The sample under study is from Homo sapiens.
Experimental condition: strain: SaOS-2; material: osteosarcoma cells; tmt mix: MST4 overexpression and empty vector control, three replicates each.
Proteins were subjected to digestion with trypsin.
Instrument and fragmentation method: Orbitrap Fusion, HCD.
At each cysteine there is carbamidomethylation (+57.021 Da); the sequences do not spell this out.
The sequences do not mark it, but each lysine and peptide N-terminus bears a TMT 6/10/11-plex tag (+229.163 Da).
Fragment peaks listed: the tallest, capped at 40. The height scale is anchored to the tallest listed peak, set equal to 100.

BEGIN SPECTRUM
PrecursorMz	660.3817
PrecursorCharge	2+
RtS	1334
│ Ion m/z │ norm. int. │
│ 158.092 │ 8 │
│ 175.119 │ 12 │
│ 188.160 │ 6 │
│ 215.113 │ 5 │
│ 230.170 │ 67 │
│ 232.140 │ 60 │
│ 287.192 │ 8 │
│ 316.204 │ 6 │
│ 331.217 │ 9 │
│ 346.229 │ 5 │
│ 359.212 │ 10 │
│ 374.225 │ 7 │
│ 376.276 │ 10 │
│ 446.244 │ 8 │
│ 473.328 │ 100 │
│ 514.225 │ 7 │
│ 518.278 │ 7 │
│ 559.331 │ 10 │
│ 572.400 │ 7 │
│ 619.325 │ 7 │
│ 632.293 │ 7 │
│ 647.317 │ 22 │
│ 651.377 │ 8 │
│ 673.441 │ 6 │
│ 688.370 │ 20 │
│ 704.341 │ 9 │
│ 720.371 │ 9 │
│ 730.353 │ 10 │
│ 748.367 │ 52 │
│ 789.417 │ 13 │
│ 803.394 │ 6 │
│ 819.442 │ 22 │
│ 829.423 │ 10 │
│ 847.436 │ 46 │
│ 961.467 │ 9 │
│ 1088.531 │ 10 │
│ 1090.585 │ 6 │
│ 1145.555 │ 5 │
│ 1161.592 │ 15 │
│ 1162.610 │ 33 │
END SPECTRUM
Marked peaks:
376.276 → y1
473.328 → y2
572.400 → y3
673.441 → y4
287.192 → b1
374.225 → b2
518.278 → b4
647.317 → b5
748.367 → b6
847.436 → b7
730.353 → b6-H2O
829.423 → b7-H2O
346.229 → a2
619.325 → a5
720.371 → a6
819.442 → a7
651.377 → precursor-H2O++
230.170 → intact tag
Ranking:
1) GSGSETVPK (prob. 0.99)
Formula: C51[13C]8H100N12[15N]2O19
Theoretical neutral mass: 1318.7498 Da
Error: -0.7 ppm
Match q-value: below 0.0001
Protein match: Zinc finger CCCH-type with G patch domain-containing protein (ZGPAT, Q8N5A5)
Residues: 98-106
Taxon: Homo sapiens
Residues the ladder does not order: G3-S4